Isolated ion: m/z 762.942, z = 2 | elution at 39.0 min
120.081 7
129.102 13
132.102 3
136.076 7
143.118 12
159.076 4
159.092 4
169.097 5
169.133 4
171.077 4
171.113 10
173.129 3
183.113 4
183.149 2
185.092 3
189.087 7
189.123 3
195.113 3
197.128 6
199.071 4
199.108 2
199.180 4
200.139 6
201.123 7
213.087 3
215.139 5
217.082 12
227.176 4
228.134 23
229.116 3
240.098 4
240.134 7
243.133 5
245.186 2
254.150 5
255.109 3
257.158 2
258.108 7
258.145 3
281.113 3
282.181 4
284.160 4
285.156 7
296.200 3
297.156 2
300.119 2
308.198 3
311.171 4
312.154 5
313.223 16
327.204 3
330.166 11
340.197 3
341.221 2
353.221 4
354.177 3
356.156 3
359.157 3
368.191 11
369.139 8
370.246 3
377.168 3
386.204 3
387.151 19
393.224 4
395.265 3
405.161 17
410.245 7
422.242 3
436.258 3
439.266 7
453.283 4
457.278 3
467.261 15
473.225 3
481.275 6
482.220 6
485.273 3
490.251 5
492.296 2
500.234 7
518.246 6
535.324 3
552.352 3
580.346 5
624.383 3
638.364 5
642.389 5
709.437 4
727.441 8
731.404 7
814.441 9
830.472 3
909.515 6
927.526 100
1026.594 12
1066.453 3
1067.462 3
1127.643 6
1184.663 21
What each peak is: 132.102 is y1 +I; 189.123 is y2 +G; 731.404 is y7; 830.472 is y8 +V; 927.526 is y9 +P; 1026.594 is y10 +V; 1127.643 is y11 +T; 1184.663 is y12 +G; 171.113 is b2 +IG; 228.134 is b3 +G; 341.221 is b4 +I; 909.515 is y9-H2O; 481.275 is b6-H2O; 580.346 is b7-H2O; 143.118 is a2; 200.139 is a3; 313.223 is a4; 240.134 is internal-GTV-H2O; 254.150 is internal-PVG; 258.145 is internal-GTV; 285.156 is internal-GGIG; 312.154 is internal-VET-H2O; 330.166 is internal-VET; 353.221 is internal-VPVG; 638.364 is internal-PVGRVE
Candidate: IGGIGTVPVGRVETGI
ID confidence: very strong
Molecular formula: C67H117N19O21; Calculated mass: 1523.8671 Da; Share of listed intensity explained: 44%; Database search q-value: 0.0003; Residues whose order the peaks leave open: I1-G2, G10-T14

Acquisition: Proteolysis: trypsin. What were the spectra measured on? Q Exactive.